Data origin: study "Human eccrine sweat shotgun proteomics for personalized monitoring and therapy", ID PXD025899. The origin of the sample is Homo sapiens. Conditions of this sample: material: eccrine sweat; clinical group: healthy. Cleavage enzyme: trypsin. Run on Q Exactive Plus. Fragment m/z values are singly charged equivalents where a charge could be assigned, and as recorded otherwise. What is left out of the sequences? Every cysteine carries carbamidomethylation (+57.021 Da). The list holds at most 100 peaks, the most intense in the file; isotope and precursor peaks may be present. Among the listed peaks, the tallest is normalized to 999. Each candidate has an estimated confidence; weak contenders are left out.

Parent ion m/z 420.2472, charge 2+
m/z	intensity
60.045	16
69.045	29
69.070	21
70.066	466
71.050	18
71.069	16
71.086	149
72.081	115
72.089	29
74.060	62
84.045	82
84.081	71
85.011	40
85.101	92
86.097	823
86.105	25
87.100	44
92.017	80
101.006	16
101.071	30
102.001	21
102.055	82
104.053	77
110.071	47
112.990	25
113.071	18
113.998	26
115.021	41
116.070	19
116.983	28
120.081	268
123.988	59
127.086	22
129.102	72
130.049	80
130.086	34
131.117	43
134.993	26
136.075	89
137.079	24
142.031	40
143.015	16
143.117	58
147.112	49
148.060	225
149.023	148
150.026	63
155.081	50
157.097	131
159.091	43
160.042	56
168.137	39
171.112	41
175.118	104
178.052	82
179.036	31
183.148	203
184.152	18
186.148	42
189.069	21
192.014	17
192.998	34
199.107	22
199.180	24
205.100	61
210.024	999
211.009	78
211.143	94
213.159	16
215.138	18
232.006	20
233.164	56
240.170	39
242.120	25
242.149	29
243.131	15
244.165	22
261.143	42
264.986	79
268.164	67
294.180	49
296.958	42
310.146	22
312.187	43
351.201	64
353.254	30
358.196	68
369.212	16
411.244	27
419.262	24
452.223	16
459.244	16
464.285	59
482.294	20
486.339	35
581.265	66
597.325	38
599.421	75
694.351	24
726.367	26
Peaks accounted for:
  70.066 immonium P
  71.069 immonium P isotope
  74.060 immonium T
  84.045 immonium E-H2O
  86.097 immonium L/I
  87.100 immonium L/I isotope
  102.055 immonium E
  130.049 y1-H2O
  143.117 a2
  148.060 y1
  171.112 b2
  240.170 a3
  243.131 y2-H2O
  261.143 y2
  268.164 b3
  358.196 y3
  369.212 int(GPIT)
  411.244 prec-H2O++
  459.244 y4
  464.285 b5-H2O
  482.294 b5
Candidate: IGPITPLE
Probability correct: 80%
Neutral mass: 838.480 Da